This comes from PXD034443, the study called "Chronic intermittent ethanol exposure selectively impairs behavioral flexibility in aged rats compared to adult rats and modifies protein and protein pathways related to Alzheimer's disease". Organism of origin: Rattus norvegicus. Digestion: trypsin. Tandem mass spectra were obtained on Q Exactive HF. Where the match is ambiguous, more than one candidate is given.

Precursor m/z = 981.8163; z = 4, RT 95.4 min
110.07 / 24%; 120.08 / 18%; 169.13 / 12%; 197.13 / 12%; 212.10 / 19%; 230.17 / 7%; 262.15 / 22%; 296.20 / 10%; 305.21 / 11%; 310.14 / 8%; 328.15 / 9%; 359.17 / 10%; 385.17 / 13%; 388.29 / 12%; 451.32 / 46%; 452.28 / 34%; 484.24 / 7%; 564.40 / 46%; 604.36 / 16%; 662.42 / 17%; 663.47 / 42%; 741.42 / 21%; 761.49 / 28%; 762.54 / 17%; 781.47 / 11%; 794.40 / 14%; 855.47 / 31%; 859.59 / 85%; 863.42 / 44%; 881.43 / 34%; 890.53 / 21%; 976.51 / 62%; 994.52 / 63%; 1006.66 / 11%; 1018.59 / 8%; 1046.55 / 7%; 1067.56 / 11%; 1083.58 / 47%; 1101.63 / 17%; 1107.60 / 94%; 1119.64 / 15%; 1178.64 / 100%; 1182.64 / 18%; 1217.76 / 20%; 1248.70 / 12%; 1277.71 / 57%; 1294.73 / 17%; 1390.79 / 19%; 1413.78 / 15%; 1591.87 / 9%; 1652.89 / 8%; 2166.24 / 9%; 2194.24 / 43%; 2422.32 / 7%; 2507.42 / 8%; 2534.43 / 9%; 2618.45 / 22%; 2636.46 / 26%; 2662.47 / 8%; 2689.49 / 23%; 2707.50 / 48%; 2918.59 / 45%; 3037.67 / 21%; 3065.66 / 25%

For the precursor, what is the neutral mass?
Subtract 1.00728 from the m/z and multiply the result by 4: 3923.236 Da.

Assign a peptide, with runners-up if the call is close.
[TMTpro]-FPLVEQTFFPNHK[TMTpro]PMLTAPNFPVVIK[TMTpro] [near certain]

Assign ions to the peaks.
110.07 immonium H; 120.08 immonium F; 169.13 int PV-CO; 197.13 int PV; 212.10 int PN; 296.20 int PVV; 305.21 intact tag; 359.17 int FPN; 451.32 y1; 452.28 b1; 564.40 y2; 662.42 b3; 663.47 y3; 761.49 b4; 762.54 y4; 781.47 int PNHK[TMTpro]; 859.59 y5; 890.53 b5; 1006.66 y6; 1018.59 b6; 1101.63 b7-H2O; 1119.64 b7; 1217.76 y8; 1248.70 b8-H2O; 1413.78 b9; 2166.24 a13; 2194.24 b13; 2422.32 b15; 2618.45 b17-H2O; 2636.46 b17; 2689.49 b18-H2O; 2707.50 b18; 2918.59 b20; 3037.67 a21; 3065.66 b21

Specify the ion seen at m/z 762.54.
m/z: 762.54 | Ion: y4 | Description: the last 4 residues (VVIK), charge 1+